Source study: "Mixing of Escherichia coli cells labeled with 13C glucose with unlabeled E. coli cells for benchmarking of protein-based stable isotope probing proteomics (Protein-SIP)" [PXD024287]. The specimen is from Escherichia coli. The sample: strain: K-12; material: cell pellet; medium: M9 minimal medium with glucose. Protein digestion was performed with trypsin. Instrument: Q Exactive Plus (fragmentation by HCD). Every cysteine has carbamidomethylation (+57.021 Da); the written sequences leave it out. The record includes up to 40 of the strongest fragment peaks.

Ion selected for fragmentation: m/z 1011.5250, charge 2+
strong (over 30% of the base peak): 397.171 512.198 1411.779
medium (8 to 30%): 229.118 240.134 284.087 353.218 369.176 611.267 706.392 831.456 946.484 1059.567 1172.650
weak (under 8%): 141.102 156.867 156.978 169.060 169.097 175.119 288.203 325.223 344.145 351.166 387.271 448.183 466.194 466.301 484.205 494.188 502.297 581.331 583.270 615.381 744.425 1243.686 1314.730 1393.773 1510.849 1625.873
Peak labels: 175.119 y1 +R, 288.203 y2 +L, 387.271 y3 +V, 502.297 y4 +D, 615.381 y5 +I, 744.425 y6 +E, 831.456 y7 +S, 946.484 y8 +D, 1059.567 y9 +I, 1172.650 y10 +L, 1243.686 y11 +A, 1314.730 y12 +A, 1411.779 y13 +P, 706.392 y13^2+, 1510.849 y14 +V, 1625.873 y15 +D, 169.060 b2 +AN(-nh3), 284.087 b3 +D, 397.171 b4 +I, 512.198 b5 +D, 611.267 b6 +V, 1393.773 y13-H2O, 494.188 b5-H2O, 369.176 a4, 484.205 a5, 583.270 a6, 141.102 internal PA-CO, 169.097 internal PA, 229.118 internal DI, 240.134 internal PAA, 344.145 internal DID, 353.218 internal PAAL, 466.301 internal PAALI, 581.331 internal PAALID
Candidate peptides:
1. AN(-nh3)DIDVPAALIDSEIDVLR	likely
Precursor neutral mass: 2021.035 Da